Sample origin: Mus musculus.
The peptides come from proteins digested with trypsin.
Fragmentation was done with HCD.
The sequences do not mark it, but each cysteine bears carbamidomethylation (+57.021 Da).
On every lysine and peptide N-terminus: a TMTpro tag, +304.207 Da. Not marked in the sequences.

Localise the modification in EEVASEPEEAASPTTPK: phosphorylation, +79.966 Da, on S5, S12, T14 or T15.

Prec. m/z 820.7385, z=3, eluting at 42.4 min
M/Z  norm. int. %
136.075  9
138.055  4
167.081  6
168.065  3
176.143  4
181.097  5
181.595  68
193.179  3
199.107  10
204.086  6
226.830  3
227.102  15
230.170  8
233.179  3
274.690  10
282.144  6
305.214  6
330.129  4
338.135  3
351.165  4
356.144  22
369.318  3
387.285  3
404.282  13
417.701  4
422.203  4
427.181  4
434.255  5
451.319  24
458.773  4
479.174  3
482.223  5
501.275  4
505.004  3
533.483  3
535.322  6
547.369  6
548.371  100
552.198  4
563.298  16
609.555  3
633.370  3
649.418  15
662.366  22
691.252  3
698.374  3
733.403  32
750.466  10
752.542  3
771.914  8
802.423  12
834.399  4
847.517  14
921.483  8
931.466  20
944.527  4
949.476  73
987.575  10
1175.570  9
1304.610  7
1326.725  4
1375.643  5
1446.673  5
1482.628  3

The location is S12: EEVASEPEEAAS[+79.9663]PTTPK. The observation of y4 at 750.466 and y5 at 847.517 is consistent with S12 and inconsistent with T14. y3 at 649.418, y4 at 750.466 and y5 at 847.517 can be explained by S12 but not by T15. Agreement with b8 at 1175.570, b9 at 1304.610 and b10 at 1375.643 is found for S12 but not for S5.

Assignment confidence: 0.99
Annotated peaks: {"451.319": "y1", "548.371": "y2", "274.690": "y2^2+", "649.418": "y3", "750.466": "y4", "847.517": "y5", "434.255": "b1", "563.298": "b2", "662.366": "b3", "733.403": "b4", "949.476": "b6", "1175.570": "b8", "1304.610": "b9", "1375.643": "b10", "458.773": "y6-H3PO4^2+", "987.575": "y7-H3PO4", "802.423": "b5-H2O", "931.466": "b6-H2O", "921.483": "a6", "181.097": "internal PT-H2O", "199.107": "internal PT", "227.102": "internal EP", "330.129": "internal EEA", "338.135": "internal EPE-H2O", "356.144": "internal EPE", "427.181": "internal PEEA", "305.214": "intact tag"}